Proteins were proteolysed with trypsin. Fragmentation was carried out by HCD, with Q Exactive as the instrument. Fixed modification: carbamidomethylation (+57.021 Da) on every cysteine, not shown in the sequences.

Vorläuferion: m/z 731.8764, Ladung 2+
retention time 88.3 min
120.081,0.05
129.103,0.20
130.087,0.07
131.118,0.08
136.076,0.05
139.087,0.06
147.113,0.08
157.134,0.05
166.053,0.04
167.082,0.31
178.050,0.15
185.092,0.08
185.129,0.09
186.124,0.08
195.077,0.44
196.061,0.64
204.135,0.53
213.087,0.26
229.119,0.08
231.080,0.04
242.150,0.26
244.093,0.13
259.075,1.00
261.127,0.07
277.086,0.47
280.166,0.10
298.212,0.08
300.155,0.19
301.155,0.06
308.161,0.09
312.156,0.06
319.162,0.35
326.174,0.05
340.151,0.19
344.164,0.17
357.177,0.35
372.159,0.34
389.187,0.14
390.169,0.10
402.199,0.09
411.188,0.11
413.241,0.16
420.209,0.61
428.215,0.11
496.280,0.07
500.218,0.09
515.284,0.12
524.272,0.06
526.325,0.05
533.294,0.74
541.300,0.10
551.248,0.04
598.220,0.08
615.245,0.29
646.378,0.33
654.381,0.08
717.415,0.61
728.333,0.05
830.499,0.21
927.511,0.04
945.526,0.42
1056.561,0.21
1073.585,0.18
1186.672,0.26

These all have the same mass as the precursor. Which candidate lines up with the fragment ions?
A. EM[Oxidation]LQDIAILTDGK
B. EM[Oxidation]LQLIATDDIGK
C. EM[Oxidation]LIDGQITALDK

A fits best.

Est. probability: 0.99
Peak assignments:
y_1-H2O	129.103
y_1-NH3	130.087
y_1	147.113
internal IA-CO	157.134
internal IA	185.129
y_2-H2O	186.124
y_2	204.135
b_2-CH4SO	213.087
internal DI	229.119
internal LQ	242.150
internal QD	244.093
b_2-H2O	259.075
internal M[Oxidation]L	261.127
b_2	277.086
internal IAI	298.212
internal DIA	300.155
y_3	319.162
b_3-CH4SO	326.174
internal LQD	357.177
b_3-H2O	372.159
internal M[Oxidation]LQ	389.187
b_3	390.169
y_4-H2O	402.199
internal DIAI	413.241
y_4	420.209
internal QDIA	428.215
b_4-H2O	500.218
y_5-H2O	515.284
y_5	533.294
b_5-H2O	615.245
y_6	646.378
y_7	717.415
b_6-H2O	728.333
y_8	830.499
y_9-H2O	927.511
y_9	945.526
y_10-NH3	1056.561
y_10	1073.585
y_11	1186.672